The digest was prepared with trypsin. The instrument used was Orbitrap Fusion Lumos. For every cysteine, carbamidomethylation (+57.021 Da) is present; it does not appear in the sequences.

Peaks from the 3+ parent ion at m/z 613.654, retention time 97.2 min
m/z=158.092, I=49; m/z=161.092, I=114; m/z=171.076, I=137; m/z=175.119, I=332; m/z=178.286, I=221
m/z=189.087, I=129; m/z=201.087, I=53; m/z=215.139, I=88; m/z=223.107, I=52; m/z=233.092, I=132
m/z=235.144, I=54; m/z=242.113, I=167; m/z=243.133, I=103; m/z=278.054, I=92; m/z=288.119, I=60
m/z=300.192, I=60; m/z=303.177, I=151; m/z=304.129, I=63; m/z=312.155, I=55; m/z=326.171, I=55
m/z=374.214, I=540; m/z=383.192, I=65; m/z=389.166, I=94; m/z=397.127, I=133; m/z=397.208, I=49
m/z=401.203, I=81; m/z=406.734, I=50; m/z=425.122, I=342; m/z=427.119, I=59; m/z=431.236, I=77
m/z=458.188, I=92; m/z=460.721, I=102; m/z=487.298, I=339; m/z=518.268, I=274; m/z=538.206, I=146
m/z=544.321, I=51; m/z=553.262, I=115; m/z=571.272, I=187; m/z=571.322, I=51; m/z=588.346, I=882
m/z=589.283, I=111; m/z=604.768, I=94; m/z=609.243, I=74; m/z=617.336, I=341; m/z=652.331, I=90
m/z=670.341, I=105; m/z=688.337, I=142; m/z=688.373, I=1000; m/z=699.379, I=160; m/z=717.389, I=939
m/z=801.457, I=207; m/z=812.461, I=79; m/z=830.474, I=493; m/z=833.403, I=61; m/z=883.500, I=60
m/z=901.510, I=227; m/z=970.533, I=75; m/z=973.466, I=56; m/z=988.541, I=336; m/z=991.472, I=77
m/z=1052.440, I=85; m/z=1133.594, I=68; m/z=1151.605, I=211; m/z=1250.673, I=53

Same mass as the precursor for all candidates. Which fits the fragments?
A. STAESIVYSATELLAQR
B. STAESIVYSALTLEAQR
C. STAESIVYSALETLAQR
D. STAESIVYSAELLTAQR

Candidate C. The counts of b and y ions that match are 12 for A, 12 for B, 14 for C and 12 for D.

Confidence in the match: 99%
Peak assignments: {"158.09": "y_1-NH3", "161.09": "a_2", "171.08": "b_2-H2O", "175.12": "y_1", "189.09": "b_2", "201.09": "int AE", "215.14": "int TL", "242.11": "b_3-H2O", "243.13": "int LE", "288.12": "int AES", "300.19": "int SIV", "303.18": "y_2", "374.21": "y_3", "389.17": "b_4", "401.20": "int AESI", "406.73": "y_7-H2O^2", "458.19": "b_5-H2O", "487.30": "y_4", "571.27": "b_6-H2O", "571.32": "y_5-NH3", "588.35": "y_5", "589.28": "b_6", "670.34": "b_7-H2O", "699.38": "y_6-H2O", "717.39": "y_6", "812.46": "y_7-H2O", "830.47": "y_7", "833.40": "b_8-H2O", "883.50": "y_8-H2O", "901.51": "y_8", "970.53": "y_9-H2O", "988.54": "y_9", "991.47": "b_10-H2O", "1133.59": "y_10-H2O", "1151.61": "y_10", "1250.67": "y_11"}